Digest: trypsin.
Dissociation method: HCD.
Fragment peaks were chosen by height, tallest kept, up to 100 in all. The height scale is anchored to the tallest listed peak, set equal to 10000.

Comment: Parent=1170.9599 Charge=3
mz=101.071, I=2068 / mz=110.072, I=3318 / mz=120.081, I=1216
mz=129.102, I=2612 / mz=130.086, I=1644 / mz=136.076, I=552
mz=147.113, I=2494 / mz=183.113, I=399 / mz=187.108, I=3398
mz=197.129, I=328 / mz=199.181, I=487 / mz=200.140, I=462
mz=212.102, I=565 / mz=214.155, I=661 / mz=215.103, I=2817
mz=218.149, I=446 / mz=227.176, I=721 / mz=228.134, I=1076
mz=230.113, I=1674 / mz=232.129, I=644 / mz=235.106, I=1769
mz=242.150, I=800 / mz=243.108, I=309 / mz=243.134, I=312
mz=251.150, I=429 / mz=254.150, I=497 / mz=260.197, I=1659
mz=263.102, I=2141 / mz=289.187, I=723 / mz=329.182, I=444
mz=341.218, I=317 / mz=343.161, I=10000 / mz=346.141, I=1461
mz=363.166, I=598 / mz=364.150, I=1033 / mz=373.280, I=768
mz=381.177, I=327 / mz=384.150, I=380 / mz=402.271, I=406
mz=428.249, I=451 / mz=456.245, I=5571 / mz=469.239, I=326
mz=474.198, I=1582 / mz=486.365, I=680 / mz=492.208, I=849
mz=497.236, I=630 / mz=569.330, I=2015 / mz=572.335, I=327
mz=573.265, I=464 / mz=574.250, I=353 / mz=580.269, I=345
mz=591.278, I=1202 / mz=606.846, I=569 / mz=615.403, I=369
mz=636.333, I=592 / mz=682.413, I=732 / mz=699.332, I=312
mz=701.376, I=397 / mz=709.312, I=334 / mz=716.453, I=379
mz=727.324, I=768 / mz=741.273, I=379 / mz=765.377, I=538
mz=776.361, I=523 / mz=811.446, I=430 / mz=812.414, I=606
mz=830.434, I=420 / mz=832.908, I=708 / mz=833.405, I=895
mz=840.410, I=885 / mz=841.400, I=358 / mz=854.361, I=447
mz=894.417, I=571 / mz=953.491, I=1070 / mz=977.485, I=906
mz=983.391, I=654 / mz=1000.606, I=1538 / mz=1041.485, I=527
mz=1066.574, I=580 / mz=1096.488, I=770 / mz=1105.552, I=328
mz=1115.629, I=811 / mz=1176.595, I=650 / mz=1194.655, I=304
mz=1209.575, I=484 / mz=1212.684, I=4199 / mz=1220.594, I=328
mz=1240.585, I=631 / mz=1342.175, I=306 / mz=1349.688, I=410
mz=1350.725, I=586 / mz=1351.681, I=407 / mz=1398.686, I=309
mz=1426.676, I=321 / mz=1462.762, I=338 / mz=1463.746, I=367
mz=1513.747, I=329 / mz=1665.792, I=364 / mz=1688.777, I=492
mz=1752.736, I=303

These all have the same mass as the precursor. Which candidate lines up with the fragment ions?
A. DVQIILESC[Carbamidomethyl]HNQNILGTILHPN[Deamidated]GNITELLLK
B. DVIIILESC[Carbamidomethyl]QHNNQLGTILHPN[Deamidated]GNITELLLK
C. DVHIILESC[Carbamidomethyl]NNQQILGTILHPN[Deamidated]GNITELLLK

Chosen: A (DVQIILESC[Carbamidomethyl]HNQNILGTILHPN[Deamidated]GNITELLLK).

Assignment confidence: 98%
Explained peaks:
101.07: imm(Q)
110.07: imm(H)
129.10: y(1)-H2O
130.09: y(1)-NH3
147.11: y(1)
187.11: a(2)
199.18: II-CO internal
200.14: VQ-CO internal
214.16: QI-CO internal
215.10: b(2)
227.18: II internal
228.13: VQ internal
242.15: QI internal
243.11: NQ internal
243.13: LE internal
251.15: LH internal
260.20: y(2)
329.18: NIT internal
341.22: VQI internal
343.16: b(3)
373.28: y(3)
384.15: PN[Deamidated]GN internal
428.25: a(4)
456.25: b(4)
486.37: y(4)
497.24: PN[Deamidated]GNI internal
569.33: b(5)
606.85: y(11)^2
615.40: y(5)
682.41: b(6)
716.45: y(6)
776.36: b(13)^2
832.91: b(14)^2
833.41: b(14)^2 isotope
1000.61: y(9)
1041.49: b(9)-NH3
1115.63: y(10)
1212.68: y(11)
1462.76: y(26)-H2O^2